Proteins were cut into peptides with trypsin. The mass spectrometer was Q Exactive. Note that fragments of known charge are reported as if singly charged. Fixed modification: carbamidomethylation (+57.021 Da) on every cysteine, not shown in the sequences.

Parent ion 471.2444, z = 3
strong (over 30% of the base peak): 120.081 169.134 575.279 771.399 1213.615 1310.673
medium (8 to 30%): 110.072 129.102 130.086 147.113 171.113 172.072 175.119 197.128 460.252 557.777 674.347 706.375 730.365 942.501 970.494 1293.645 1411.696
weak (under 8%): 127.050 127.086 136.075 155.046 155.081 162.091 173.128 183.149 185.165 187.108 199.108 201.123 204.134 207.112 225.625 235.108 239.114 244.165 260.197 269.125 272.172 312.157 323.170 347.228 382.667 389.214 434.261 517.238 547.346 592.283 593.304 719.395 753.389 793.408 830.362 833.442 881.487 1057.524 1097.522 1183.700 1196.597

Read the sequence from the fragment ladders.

From precursor m/z 471.2444 and charge 3+, the neutral mass comes to 1410.711 Da.

y ladder, read from the C-terminal end, beginning with water plus a proton (19.018):
y1 147.113: +128.095 = K
y2 260.197: +113.084 = L/I
y3 347.228: +87.031 = S
y4 434.261: +87.033 = S
y5 547.346: +113.085 = L/I
y7 719.395: +172.049 = a gap consistent with D + G
y8 833.442: +114.047 = N
y9 970.494: +137.052 = H
y10 1057.524: +87.030 = S
y? 1213.615: +156.091 = a gap consistent with R, or G + V
y? 1310.673: +97.058 = P
Beyond the last y ion, up to the whole peptide (MH+): 101.05 = T

Together the steps give TP<156.091>SHN<172.049>LSSLK, with each open stretch written as its mass. Leu and Ile weigh the same, so both are written L.

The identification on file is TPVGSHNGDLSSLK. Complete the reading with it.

156.091 Da is VG, whose residues add up to 156.090.
172.049 Da is GD, whose residues add up to 172.048.
Calculated mass 1410.710 Da; observed 1410.711 Da.

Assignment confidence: very strong
Interpreted peaks:
mz,ion
110.072,immonium H
129.102,y1-H2O
130.086,y1-NH3
147.113,y1
171.113,a2
199.108,b2
260.197,y2
347.228,y3
434.261,y4
547.346,y5
557.777,y11²⁺
592.283,PVGSHN internal
719.395,y7
833.442,y8
970.494,y9
1057.524,y10
1097.522,y11-NH3
1196.597,y12-NH3
1213.615,y12
1293.645,y13-NH3
1310.673,y13